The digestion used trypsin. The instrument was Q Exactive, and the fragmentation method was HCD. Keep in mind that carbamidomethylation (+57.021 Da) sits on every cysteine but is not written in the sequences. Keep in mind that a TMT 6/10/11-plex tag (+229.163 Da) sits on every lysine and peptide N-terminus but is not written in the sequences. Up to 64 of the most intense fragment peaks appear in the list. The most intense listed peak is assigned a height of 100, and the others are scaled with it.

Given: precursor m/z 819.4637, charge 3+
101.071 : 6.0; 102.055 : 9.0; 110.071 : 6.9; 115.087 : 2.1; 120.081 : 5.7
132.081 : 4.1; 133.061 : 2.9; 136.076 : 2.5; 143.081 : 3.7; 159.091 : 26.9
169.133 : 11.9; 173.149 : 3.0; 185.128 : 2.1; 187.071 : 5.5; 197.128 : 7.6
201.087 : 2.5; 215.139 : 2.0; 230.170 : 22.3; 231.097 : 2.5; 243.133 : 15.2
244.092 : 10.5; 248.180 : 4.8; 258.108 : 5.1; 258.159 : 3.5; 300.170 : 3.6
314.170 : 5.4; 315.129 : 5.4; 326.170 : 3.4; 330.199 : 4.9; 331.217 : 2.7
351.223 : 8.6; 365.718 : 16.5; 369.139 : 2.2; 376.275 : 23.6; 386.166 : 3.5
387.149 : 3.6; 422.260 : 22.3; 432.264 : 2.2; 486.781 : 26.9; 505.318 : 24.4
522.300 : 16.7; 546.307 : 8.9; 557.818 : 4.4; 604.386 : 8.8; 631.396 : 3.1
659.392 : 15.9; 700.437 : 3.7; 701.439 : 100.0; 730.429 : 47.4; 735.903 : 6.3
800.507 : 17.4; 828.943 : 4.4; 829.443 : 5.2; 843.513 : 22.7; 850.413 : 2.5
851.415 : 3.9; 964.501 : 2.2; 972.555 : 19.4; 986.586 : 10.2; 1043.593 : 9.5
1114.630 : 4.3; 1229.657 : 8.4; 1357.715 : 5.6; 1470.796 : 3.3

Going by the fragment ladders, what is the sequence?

Precursor at m/z 819.4637 and 3+, hence neutral mass 2455.369 Da.

From a start of water plus a proton (19.018), the y ions read from the C-terminal end:
y1 376.275: +357.257 = K(+229.16)
y2 505.318: +129.043 = E
y3 604.386: +99.068 = V
y4 701.439: +97.053 = P
y5 800.507: +99.068 = V
y6 986.586: +186.079 = W
Intact peptide (MH+) less the final y ion: 1469.79 = an unread stretch

b series, reading in from the N-terminus, initial value a proton (1.007):
b1 331.217: +330.210 = T with the terminal +229.16
b2 432.264: +101.047 = T
b3 546.307: +114.043 = N
b4 659.392: +113.085 = L/I
b5 730.429: +71.037 = A
b6 843.513: +113.084 = L/I
b7 972.555: +129.042 = E
b8 1043.593: +71.038 = A
b9 1114.630: +71.037 = A
b10 1229.657: +115.027 = D
b11 1357.715: +128.058 = Q
b12 1470.796: +113.081 = L/I

Result: TTNLALEAADQLWVPVEK, 2455.373 Da (calculated). The ladders do not distinguish L from I.

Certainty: confident, 99%
Explained peaks:
ion	m/z
y(1) +K	376.275
y(2) +E	505.318
y(3) +V	604.386
y(4) +P	701.439
y(4)++	351.223
y(5) +V	800.507
y(6) +W	986.586
b(1) +T	331.217
b(2) +T	432.264
b(3) +N	546.307
b(4) +L	659.392
b(5) +A	730.429
b(6) +L	843.513
b(7) +E	972.555
b(8) +A	1043.593
b(9) +A	1114.630
b(10) +D	1229.657
b(11) +Q	1357.715
b(12) +L	1470.796
a(4)	631.396
int AA-CO	115.087
int AA	143.081
int VP-CO	169.133
int LA	185.128
int AD	187.071
int VP	197.128
int EA	201.087
int LE-CO	215.139
int LE	243.133
int DQ	244.092
int AAD	258.108
int LW	300.170
int ALE	314.170
int ADQ	315.129
int PVE	326.170
int AADQ	386.166
int EAAD	387.149
imm(Q)	101.071
imm(E)	102.055
imm(W)	159.091
intact tag	230.170